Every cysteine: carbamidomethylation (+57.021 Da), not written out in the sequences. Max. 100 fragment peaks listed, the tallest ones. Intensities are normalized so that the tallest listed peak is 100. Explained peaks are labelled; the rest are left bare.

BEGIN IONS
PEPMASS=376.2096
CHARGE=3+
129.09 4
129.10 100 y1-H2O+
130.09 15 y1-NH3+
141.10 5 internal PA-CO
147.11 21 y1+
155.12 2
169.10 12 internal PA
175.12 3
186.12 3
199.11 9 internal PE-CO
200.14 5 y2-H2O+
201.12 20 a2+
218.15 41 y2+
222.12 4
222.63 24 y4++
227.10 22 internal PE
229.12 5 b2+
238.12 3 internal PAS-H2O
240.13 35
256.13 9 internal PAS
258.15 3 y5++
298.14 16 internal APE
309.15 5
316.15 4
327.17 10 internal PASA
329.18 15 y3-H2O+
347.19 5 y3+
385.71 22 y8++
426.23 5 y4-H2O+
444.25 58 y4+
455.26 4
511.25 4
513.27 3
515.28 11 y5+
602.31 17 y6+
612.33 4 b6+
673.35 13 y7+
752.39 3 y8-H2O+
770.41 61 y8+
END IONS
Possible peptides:
* VEKPASAPEAK (confidence 0.99)
Mods: none; Chemical formula: C49H83N13O17; Calculated mass: 1125.6030 Da; Bonds covered: 9 of 10

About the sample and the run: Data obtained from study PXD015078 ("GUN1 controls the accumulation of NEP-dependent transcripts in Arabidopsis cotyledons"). The biological material was derived from Arabidopsis thaliana. Protein digestion was performed with trypsin. These spectra were measured on Q Exactive.